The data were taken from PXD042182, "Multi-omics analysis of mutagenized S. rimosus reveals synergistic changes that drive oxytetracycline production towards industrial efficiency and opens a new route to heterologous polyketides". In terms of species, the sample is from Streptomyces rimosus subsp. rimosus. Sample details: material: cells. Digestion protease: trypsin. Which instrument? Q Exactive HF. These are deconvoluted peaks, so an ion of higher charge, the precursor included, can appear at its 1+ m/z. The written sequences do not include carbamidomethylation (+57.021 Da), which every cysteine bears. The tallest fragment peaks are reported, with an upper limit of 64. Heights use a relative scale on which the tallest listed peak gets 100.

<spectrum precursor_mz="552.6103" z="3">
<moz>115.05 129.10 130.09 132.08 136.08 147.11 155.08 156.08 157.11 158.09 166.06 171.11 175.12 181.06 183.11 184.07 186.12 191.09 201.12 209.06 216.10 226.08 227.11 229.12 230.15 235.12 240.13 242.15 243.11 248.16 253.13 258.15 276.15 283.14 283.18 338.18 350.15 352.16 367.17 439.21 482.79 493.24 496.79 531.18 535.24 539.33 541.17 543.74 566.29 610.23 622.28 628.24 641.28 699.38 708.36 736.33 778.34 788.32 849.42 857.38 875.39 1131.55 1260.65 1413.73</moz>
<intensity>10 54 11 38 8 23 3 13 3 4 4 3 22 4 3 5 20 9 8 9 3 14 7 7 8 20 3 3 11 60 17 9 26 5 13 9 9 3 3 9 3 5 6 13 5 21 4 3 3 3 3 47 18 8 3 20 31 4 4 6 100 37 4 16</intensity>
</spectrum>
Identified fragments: {"147.11": "y1 +K", "493.24": "y4 +TNM", "622.28": "y5 +E", "736.33": "y6 +N", "849.42": "y7 +I", "1131.55": "y10 +PNA", "566.29": "y10^2", "1413.73": "y13 +PGK", "243.11": "b2 +NQ", "129.10": "y1-H2O", "130.09": "y1-NH3", "226.08": "b2-NH3"}
ID: NQPGKPNAINETNMK
Match probability: 99%
Elemental formula: C68H114N22O24S
Theoretical neutral mass: 1654.8097 Da
Error: -0.4 ppm
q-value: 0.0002
Taxon: Streptomyces rimosus
Precursor neutral mass: 1654.809 Da